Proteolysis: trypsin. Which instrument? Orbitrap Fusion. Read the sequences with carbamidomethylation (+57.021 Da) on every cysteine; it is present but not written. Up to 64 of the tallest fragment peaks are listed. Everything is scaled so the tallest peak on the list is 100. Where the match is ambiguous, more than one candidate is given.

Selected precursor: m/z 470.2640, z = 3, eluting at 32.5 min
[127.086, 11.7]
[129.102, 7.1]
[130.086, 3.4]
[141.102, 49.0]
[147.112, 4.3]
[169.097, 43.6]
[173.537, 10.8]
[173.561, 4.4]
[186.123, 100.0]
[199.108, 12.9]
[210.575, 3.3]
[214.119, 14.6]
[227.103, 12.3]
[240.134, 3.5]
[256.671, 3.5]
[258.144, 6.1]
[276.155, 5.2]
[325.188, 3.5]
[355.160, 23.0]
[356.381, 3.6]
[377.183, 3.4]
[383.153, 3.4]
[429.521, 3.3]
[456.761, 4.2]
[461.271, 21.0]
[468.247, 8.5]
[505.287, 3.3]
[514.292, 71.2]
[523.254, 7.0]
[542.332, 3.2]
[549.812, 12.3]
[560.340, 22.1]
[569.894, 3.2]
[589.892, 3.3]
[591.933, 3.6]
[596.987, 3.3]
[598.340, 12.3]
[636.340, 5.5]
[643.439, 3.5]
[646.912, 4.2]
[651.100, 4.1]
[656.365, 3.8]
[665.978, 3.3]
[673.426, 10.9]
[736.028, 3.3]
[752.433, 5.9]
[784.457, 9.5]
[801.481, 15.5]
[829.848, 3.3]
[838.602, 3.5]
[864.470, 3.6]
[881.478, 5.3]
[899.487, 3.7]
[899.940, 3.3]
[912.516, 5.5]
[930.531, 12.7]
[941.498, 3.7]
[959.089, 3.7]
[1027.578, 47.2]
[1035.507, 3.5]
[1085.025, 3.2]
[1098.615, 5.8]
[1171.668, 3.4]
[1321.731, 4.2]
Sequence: NVPAPEQIVGKEK
Estimated confidence: 99%
PTMs: none
Formula: C62H105N17O20
Share of listed intensity explained: 80%
Bonds covered: 10 of 12
Order not fixed by the main ion series: N1-V2, G10-K11
Peak assignments:
m/z 129.10: y1-H2O
m/z 130.09: y1-NH3
m/z 141.10: int PA-CO
m/z 147.11: y1
m/z 169.10: int PA
m/z 186.12: a2
m/z 199.11: int PE-CO
m/z 214.12: b2
m/z 227.10: int PE
m/z 258.14: y2-H2O
m/z 276.16: y2
m/z 355.16: int PEQ
m/z 456.76: y8-H2O(2+)
m/z 461.27: y4
m/z 468.25: int PEQI
m/z 505.29: y9-H2O(2+)
m/z 514.29: y9(2+)
m/z 523.25: int PAPEQ
m/z 542.33: y5-H2O
m/z 549.81: y10(2+)
m/z 560.34: y5
m/z 598.34: y11(2+)
m/z 636.34: int PAPEQI
m/z 673.43: y6
m/z 784.46: y7-NH3
m/z 801.48: y7
m/z 912.52: y8-H2O
m/z 930.53: y8
m/z 1027.58: y9
m/z 1098.62: y10